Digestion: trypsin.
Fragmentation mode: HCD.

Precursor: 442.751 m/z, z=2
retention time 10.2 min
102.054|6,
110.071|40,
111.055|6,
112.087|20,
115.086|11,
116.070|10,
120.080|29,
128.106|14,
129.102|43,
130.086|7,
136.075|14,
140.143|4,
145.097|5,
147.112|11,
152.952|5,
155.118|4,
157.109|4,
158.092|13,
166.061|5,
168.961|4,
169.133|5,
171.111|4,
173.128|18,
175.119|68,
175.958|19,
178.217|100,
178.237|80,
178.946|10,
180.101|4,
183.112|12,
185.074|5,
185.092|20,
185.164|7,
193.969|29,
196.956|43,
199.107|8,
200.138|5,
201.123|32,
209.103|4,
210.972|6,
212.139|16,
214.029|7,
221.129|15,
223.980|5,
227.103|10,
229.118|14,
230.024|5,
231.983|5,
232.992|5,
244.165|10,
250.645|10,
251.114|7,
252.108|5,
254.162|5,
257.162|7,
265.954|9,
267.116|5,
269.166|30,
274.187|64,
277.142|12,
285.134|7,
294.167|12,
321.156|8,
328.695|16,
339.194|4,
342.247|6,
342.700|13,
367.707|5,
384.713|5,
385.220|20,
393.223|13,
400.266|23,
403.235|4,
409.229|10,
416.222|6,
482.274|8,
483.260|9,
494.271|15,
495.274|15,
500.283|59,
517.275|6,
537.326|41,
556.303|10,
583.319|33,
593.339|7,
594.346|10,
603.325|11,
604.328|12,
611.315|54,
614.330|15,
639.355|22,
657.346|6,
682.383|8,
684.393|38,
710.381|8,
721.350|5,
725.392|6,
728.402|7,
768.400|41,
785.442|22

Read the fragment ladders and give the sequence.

The precursor m/z of 442.751 at charge 2+ translates to a neutral mass of 883.487 Da.

The y-ion series, read from the C-terminus, with a start of 19.018 (water plus a proton):
y1 175.119: +156.101 = R
y2 274.187: +99.068 = V
y3 403.235: +129.048 = E
y? 728.402: +325.167 = an open gap
Remaining mass between the last y ion and MH+: 156.09 = R

In the b series, reading runs from the N-terminus and begins at a proton (1.007):
b2 254.162: +253.155 = a mass that would fit P + R
b4 482.274: +228.112 = a mass that would fit D + L/I, or E + V, or M + P
b5 611.315: +129.041 = E
b6 710.381: +99.066 = V
Mass difference, last b ion to MH+ minus H2O: 156.10 = R

b 254.162 plus y 728.402 differs from the neutral mass plus two protons by 97.06 = P

What the steps support is RP<gap 228.112>EVR; they leave the rest open.

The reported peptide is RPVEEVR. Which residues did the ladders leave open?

Gap 228.112 -> VE (228.111)
The whole peptide comes to 883.488 Da, against 883.487 measured.

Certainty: 95%
Labelled peaks: 175.119 (y1); 274.187 (y2); 403.235 (y3); 728.402 (y6); 254.162 (b2); 482.274 (b4); 611.315 (b5); 710.381 (b6); 157.109 (y1-18); 158.092 (y1-17); 257.162 (y2-17); 385.220 (y3-18); 583.319 (a5); 102.054 (Imm-E); 112.087 (Imm-R-17)
Likely also present: VTFHRPK, 2+, precursor 442.76. Ions: 147.112 (y1); 201.123 (b2); 244.165 (y2); 400.266 (y3); 537.326 (y4); 684.393 (y5); 785.442 (y6)